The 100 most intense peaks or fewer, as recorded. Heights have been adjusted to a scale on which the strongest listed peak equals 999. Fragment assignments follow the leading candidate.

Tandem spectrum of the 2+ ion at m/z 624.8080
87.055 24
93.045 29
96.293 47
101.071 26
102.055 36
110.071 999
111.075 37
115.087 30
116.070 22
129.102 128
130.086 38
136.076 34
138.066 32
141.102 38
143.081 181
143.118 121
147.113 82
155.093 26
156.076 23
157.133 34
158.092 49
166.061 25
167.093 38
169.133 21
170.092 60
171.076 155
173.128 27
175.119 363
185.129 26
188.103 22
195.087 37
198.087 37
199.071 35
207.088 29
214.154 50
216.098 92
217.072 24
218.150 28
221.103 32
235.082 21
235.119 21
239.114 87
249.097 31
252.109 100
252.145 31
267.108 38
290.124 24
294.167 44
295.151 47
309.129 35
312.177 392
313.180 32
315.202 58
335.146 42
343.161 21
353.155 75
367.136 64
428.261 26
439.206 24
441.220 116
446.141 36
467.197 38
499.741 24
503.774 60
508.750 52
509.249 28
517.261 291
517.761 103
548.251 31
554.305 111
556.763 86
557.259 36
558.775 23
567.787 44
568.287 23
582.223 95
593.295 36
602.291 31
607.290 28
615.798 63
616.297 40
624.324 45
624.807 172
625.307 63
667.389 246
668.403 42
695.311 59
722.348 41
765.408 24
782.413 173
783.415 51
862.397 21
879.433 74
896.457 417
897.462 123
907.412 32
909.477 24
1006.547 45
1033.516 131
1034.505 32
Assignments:
| m/z | ion |
|---|---|
| 87.055 | a1 |
| 102.055 | imm E |
| 110.071 | imm H |
| 111.075 | imm H 13C |
| 158.092 | y1-NH3 |
| 175.119 | y1 |
| 188.103 | a2 |
| 198.087 | b2-H2O |
| 216.098 | b2 |
| 221.103 | internal-TH-H2O |
| 239.114 | internal-TH |
| 249.097 | internal-EH-H2O |
| 252.109 | internal-HN |
| 267.108 | internal-EH |
| 294.167 | y2-H2O |
| 295.151 | y2-NH3 |
| 312.177 | y2 |
| 313.180 | y2 13C |
| 335.146 | b3-H2O |
| 343.161 | internal-NDL |
| 353.155 | b3 |
| 367.136 | internal-HND |
| 439.206 | a4 |
| 441.220 | y3 |
| 467.197 | b4 |
| 508.750 | y8-NH3++ |
| 509.249 | y8-NH3++ 13C |
| 517.261 | y8++ |
| 517.761 | y8++ 13C |
| 554.305 | y4 |
| 558.775 | y9-H2O++ |
| 567.787 | y9++ |
| 568.287 | y9++ 13C |
| 582.223 | b5 |
| 615.798 | precursor-H2O++ |
| 616.297 | precursor-H2O++ 13C |
| 624.807 | precursor++ |
| 625.307 | precursor++ 13C |
| 667.389 | y5 |
| 695.311 | b6 |
| 782.413 | y6 |
| 783.415 | y6 13C |
| 879.433 | y7-NH3 |
| 896.457 | y7 |
| 897.462 | y7 13C |
| 1033.516 | y8 |
Assignment: (cam)-GTHNDLLEHR
How sure: highly likely, 90%
Calculated mass: 1247.6007 Da
Backbone bonds with an ion: 9 of 9
From protein: ATP-dependent lipid A-core flippase (msbA, P60753)
Protein positions: 560-569
Order not shown by the fragments: none

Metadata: The sample was sourced from Escherichia coli. The protein sample was treated with trypsin for digestion. The instrument in this experiment was Q Exactive; ions were fragmented by HCD.